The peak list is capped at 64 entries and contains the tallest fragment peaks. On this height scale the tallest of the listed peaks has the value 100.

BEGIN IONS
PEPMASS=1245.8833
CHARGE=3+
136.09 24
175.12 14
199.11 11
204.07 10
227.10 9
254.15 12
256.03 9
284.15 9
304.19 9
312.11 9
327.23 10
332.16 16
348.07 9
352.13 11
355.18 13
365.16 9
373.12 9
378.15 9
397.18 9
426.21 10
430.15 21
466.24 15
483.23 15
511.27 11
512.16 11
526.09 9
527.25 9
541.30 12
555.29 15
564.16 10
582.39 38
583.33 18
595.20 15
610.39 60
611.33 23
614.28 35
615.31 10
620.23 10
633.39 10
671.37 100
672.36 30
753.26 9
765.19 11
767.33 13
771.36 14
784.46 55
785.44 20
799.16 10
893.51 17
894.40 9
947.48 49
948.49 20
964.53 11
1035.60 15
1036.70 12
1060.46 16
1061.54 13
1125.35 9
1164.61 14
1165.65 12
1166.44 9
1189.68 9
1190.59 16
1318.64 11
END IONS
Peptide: RPGTVVPGEAAETDSELS[Phospho]ASSS[Phospho]EEELYLGPSGPTR
Conf.: unlikely
Close rivals: RPGTVVPGEAAETDSELSAS[Phospho]SS[Phospho]EEELYLGPSGPTR (unlikely); RPGTVVPGEAAETDSELSASS[Phospho]S[Phospho]EEELYLGPSGPTR (unlikely); RPGTVVPGEAAETDSELS[Phospho]ASS[Phospho]SEEELYLGPSGPTR (unlikely)
Same sequence; the site is what is uncertain.
Observed mass: 3734.628 Da
Labelled peaks under the best match: 136.09 (imm. Y), 175.12 (y1), 254.15 (b2), 355.18 (y3-H2O), 373.12 (y3), 430.15 (y4), 511.27 (b5), 582.39 (a6), 610.39 (b6), 611.33 (b6 isotope), 614.28 (y6), 615.31 (y6 isotope), 633.39 (b13^2+), 671.37 (y7), 672.36 (y7 isotope), 784.46 (y8), 785.44 (y8 isotope), 893.51 (b9), 894.40 (b9 isotope), 947.48 (y9), 948.49 (y9 isotope), 964.53 (b10), 1035.60 (b11), 1036.70 (b11 isotope), 1060.46 (y10), 1164.61 (b12), 1165.65 (b12 isotope), 1189.68 (y11), 1318.64 (y12)

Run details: Sample: Mus musculus. Instrument used: Orbitrap Fusion Lumos. Expect fragment mass errors of up to 0.5 m/z.